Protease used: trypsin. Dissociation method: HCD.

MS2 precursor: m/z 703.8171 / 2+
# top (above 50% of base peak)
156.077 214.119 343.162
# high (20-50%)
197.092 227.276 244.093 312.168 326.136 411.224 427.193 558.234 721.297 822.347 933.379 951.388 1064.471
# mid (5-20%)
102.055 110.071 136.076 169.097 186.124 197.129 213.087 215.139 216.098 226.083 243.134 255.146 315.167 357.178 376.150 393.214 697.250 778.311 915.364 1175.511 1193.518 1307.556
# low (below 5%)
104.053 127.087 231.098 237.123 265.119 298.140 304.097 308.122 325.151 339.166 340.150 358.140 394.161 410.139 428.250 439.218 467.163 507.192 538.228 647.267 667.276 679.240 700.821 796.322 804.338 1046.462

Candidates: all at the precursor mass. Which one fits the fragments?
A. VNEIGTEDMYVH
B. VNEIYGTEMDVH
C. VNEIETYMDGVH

The answer is C.

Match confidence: firm
Ions assigned:
102.06 imm. E
104.05 imm. M
110.07 imm. H
136.08 imm. Y
156.08 y1
186.12 a2
197.09 b2-NH3
213.09 internal ET-H2O
214.12 b2
215.14 internal EI-CO
216.10 internal NE-CO
226.08 internal NE-H2O
231.10 internal ET
237.12 internal TY-CO
243.13 internal EI
244.09 internal NE
255.15 y2
265.12 internal TY
304.10 internal MDG
312.17 y3
315.17 a3
325.15 b3-H2O
326.14 b3-NH3
339.17 internal NEI-H2O
343.16 b3
357.18 internal NEI
376.15 internal ETY-H2O
394.16 internal ETY
410.14 internal YMD
427.19 y4
439.22 b4-NH3
467.16 internal YMDG
558.23 y5
721.30 y6
804.34 y7-H2O
822.35 y7
933.38 y8-H2O
951.39 y8
1046.46 y9-H2O
1064.47 y9
1175.51 y10-H2O
1193.52 y10
1307.56 y11